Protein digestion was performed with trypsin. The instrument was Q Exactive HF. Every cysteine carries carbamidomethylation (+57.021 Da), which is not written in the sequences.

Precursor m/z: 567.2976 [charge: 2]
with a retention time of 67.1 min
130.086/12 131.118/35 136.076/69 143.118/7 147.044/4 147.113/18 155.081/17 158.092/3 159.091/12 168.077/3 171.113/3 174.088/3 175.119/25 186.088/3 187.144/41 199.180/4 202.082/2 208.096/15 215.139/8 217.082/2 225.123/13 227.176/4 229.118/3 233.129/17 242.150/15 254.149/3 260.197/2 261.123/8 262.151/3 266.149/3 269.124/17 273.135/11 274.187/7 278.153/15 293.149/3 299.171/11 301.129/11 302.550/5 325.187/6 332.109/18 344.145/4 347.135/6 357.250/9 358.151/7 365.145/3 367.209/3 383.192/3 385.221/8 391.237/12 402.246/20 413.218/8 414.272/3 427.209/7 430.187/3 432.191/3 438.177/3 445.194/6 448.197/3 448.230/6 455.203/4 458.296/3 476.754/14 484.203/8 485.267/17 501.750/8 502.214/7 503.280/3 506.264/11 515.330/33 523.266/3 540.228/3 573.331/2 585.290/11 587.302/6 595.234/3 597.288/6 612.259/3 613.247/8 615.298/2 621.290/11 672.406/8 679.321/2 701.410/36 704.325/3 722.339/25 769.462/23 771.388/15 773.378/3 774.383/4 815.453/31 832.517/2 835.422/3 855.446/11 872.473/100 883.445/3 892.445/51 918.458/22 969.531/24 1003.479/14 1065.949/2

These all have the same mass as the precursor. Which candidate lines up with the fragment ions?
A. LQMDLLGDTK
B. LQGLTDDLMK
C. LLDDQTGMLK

LQGLTDDLMK, labeled B. Matching the b and y ions to the spectrum gives 3 for A, 10 for B and 5 for C.

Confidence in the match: very high
Fragment ions:
130.086 y1-NH3
147.113 y1
225.123 b2-NH3
242.150 b2
278.153 y2
299.171 b3
332.109 int TDD
344.145 int DDL
391.237 y3
445.194 int LTDD
501.750 y9-H2O++
506.264 y4
621.290 y5
704.325 y6-H2O
722.339 y6
835.422 y7
892.445 y8
1003.479 y9-NH3